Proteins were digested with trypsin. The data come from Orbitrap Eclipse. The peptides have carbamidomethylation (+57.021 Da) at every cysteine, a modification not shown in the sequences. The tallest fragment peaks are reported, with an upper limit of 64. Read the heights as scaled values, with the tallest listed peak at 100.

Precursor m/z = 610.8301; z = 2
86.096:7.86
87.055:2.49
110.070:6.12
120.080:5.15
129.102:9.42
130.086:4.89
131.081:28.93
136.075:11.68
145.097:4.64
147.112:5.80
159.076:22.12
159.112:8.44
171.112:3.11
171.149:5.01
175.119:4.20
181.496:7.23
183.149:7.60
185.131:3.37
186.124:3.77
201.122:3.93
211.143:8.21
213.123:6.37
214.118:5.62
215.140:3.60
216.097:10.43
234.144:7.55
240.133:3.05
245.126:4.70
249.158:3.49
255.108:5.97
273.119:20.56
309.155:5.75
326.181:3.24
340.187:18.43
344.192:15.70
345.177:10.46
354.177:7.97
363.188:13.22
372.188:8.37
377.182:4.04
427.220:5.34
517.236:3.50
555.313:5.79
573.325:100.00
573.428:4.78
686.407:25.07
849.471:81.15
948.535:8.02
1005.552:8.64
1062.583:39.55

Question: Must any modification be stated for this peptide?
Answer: Modifications to report: none.

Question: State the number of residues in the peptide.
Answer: Peptide length = 12 residues.

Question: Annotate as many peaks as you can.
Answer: y1 +K at 147.112, y2 +S at 234.144, y3 +E at 363.188, y5 +PI at 573.325, y6 +L at 686.407, y7 +Y at 849.471, y8 +V at 948.535, y9 +G at 1005.552, y10 +G at 1062.583, b2 +SA at 159.076, b3 +G at 216.097, b4 +G at 273.119, b5 +V at 372.188, y1-H2O at 129.102, y1-NH3 at 130.086, y3-H2O at 345.177, y5-H2O at 555.313, b4-H2O at 255.108, b5-H2O at 354.177, b6-H2O at 517.236, a2 at 131.081, a4 at 245.126, a5 at 344.192, internal-LP-CO at 183.149, internal-LP at 211.143, internal-GGV at 214.118, internal-PIE at 340.187, internal-GGVY at 377.182, internal-PIES at 427.220, immonium L/I at 86.096, immonium Y at 136.075

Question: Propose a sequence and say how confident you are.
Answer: SAGGVYLPIESK
Confidence: 0.99